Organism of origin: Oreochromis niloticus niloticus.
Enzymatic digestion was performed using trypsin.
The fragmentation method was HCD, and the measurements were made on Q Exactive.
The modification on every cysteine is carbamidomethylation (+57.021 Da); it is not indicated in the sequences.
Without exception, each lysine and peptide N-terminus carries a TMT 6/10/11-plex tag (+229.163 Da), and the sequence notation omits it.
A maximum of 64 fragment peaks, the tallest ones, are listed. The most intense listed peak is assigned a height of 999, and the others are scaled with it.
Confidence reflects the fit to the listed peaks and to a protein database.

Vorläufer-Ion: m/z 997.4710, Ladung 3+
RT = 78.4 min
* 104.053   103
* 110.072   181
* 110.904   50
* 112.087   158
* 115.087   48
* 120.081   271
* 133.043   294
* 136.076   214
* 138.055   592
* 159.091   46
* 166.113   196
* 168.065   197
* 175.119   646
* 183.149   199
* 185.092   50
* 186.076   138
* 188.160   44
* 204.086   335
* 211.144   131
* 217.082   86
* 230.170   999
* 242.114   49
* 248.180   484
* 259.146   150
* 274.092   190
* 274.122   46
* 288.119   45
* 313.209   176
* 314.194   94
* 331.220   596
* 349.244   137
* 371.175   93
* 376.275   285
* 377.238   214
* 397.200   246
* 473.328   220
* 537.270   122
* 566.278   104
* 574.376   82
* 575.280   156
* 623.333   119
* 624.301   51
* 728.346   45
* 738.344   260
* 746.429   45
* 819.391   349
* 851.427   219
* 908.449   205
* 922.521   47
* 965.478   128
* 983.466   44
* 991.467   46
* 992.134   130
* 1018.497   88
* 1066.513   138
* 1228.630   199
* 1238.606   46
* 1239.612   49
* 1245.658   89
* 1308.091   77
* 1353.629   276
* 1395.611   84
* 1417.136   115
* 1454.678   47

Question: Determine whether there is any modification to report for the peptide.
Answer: The answer is no.

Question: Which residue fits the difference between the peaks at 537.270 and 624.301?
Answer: A difference of 87.031 is observed; it matches serine (S), residue mass 87.032.

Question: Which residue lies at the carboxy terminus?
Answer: The residue is arginine (R).

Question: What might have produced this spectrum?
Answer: FCSNLGGTTADTMCPILEFEADRR
Assignment confidence: secure

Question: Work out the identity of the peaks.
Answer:
104.053  Imm-M
112.087  Imm-R-17
120.081  Imm-F
133.043  Imm-C(cam)
166.113  y2^2
175.119  y1
183.149  PI-28 internal
211.144  PI internal
217.082  DT internal
230.170  tag ion
259.146  y4^2
288.119  TAD internal
313.209  y2-18
314.194  y2-17
331.220  y2
349.244  a1
371.175  CPI internal
377.238  b1
397.200  y6^2
537.270  b2
623.333  y10^2
624.301  b3
738.344  b4
819.391  y13^2
851.427  b5
908.449  b6
965.478  b7
991.467  parent-18^3
1018.497  y8-17
1066.513  b8
1228.630  y10-17
1238.606  b10
1239.612  b10 13C
1245.658  y10
1353.629  b11
1454.678  b12

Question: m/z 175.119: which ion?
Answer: The identity of the m/z 175.119 peak is y1: the last residue (R), charge 1+.

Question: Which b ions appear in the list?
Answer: b1, b2, b3, b4, b5, b6, b7, b8, b10, b11 and b12.